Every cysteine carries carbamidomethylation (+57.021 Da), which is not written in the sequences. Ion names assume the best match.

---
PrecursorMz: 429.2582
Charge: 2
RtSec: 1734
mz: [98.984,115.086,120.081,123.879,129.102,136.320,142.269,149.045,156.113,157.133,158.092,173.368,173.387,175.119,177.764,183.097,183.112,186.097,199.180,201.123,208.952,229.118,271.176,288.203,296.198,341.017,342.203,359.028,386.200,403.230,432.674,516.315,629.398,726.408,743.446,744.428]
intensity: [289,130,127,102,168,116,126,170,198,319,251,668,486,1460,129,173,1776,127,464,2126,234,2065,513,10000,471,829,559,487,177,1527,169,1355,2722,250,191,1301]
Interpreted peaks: y1 +R 175.119 | y2 +L 288.203 | y3 +D 403.230 | y4 +L 516.315 | y5 +I 629.398 | y6 +D 744.428 | b2 +LD 229.118 | b3 +I 342.203 | y1-NH3 158.092 | y2-NH3 271.176 | y3-NH3 386.200 | a2 201.123
Interpretation: LDILDLR (prob. 0.35) or IDLLDLR (prob. 0.30) or IDLLDIR (prob. 0.30)
Measured neutral mass: 856.502 Da

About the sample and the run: The sample under study is from Acyrthosiphon pisum. The proteins had been digested by trypsin. Peptides were fragmented with HCD and the spectra were recorded on LTQ Orbitrap Velos.